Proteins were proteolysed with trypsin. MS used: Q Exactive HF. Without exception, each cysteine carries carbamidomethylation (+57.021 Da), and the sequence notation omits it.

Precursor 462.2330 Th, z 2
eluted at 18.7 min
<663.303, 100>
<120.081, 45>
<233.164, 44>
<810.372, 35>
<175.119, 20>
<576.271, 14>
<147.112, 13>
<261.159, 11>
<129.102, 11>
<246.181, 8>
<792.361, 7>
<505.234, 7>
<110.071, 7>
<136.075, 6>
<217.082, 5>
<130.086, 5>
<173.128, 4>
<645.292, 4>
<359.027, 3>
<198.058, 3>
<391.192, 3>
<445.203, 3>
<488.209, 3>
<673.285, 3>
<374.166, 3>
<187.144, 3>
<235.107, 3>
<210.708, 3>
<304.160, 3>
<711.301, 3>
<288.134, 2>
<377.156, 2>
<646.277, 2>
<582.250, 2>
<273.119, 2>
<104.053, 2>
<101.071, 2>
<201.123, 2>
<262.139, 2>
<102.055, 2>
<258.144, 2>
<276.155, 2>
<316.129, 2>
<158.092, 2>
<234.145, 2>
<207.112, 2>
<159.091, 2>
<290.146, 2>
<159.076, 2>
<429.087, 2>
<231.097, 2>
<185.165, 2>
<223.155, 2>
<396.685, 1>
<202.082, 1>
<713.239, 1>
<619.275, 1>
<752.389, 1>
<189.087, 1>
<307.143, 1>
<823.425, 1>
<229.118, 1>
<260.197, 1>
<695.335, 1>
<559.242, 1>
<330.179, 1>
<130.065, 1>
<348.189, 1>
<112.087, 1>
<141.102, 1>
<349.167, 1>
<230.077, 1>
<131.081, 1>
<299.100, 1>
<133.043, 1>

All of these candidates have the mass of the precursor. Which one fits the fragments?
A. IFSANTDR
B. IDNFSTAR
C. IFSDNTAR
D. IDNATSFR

A

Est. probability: 99%
Peaks accounted for:
| m/z | ion |
|---|---|
| 175.119 | y1+ +R |
| 290.146 | y2+ +D |
| 391.192 | y3+ +T |
| 505.234 | y4+ +N |
| 576.271 | y5+ +A |
| 663.303 | y6+ +S |
| 810.372 | y7+ +F |
| 261.159 | b2+ +IF |
| 348.189 | b3+ +S |
| 158.092 | y1-NH3+ |
| 273.119 | y2-NH3+ |
| 374.166 | y3-NH3+ |
| 488.209 | y4-NH3+ |
| 559.242 | y5-NH3+ |
| 645.292 | y6-H2O+ |
| 646.277 | y6-NH3+ |
| 792.361 | y7-H2O+ |
| 396.685 | y7-H2O++ |
| 330.179 | b3-H2O+ |
| 233.164 | a2+ |
| 131.081 | int SA-CO |
| 159.076 | int SA |
| 189.087 | int TD-CO |
| 207.112 | int FS-CO |
| 217.082 | int TD |
| 235.107 | int FS |
| 112.087 | imm. R-NH3 |
| 120.081 | imm. F |